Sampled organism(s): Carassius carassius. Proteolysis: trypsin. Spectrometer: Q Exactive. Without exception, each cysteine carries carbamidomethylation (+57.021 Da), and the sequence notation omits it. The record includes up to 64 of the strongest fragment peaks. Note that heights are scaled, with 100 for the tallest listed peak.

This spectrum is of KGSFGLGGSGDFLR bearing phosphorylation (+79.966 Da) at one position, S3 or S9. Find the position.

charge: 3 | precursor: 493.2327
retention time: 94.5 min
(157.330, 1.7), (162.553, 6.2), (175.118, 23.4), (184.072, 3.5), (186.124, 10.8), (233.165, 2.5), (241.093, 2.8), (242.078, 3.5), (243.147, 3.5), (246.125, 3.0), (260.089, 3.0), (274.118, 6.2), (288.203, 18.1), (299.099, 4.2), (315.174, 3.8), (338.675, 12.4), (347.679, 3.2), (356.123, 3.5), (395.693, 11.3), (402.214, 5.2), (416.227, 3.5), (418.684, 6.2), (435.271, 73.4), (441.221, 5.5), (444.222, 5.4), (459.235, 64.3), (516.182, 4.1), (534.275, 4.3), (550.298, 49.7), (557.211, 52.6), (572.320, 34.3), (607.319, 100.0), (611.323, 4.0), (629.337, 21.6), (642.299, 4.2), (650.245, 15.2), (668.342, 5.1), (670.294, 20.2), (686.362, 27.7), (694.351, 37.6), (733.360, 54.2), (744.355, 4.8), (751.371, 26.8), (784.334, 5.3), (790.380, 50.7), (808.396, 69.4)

KGS[Phospho]FGLGGSGDFLR, with S3 as the site. When tested against b5 at 557.211, y6 at 694.351 and y8 at 808.396, the placement at S3 holds and the placement at S9 does not.

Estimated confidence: 0.99
Identified fragments: 175.12 = y1 | 288.20 = y2 | 435.27 = y3 | 550.30 = y4 | 607.32 = y5 | 694.35 = y6 | 347.68 = y6 2+ | 751.37 = y7 | 808.40 = y8 | 186.12 = b2 | 557.21 = b5 | 670.29 = b6 | 784.33 = b8 | 338.68 = y6-H2O 2+ | 733.36 = y7-H2O | 790.38 = y8-H2O | 395.69 = y8-H2O 2+ | 402.21 = b4-H3PO4 | 459.24 = b5-H3PO4 | 572.32 = b6-H3PO4 | 629.34 = b7-H3PO4 | 315.17 = b7-H3PO4 2+ | 686.36 = b8-H3PO4 | 642.30 = a6 | 242.08 = int(SGD-H2O) | 260.09 = int(SGD)